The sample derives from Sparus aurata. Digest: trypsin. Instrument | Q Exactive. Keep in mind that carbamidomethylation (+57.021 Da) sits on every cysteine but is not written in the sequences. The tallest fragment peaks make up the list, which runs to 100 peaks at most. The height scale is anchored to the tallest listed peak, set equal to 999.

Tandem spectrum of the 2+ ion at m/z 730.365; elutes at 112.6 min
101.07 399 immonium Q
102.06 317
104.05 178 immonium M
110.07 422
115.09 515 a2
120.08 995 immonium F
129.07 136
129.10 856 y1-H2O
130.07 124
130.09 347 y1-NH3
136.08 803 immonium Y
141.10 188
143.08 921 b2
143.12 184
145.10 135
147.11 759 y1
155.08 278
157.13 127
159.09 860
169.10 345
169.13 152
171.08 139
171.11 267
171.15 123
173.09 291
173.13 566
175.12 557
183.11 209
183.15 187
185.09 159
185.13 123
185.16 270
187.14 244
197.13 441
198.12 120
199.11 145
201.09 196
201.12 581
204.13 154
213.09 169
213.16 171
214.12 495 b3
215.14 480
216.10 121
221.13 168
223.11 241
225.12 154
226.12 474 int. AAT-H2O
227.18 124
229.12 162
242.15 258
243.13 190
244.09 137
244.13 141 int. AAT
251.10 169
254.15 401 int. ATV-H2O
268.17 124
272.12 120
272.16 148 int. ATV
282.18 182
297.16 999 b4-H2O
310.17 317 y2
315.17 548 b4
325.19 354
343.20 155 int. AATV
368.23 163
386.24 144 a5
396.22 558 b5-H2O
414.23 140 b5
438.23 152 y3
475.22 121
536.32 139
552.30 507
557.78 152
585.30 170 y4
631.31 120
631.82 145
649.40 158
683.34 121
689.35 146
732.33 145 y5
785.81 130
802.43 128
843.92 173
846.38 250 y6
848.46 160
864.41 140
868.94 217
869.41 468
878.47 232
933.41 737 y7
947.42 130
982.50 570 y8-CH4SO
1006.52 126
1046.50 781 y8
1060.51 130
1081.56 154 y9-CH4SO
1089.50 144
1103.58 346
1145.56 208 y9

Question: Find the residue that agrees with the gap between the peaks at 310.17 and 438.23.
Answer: Difference 128.06, in line with glutamine (Q) (residue mass 128.06).

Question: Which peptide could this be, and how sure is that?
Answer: AAATVLSNM(ox)FQYK
Conf.: 0.99
Close rivals: none in contention
Probably mixed in: GALQGYDMSTFIR, 2+, precursor 729.86. Ions: 129.07 b2 | 175.12 y1 | 242.15 b3 | 536.32 y4 | 869.41 y7 | 1089.50 y9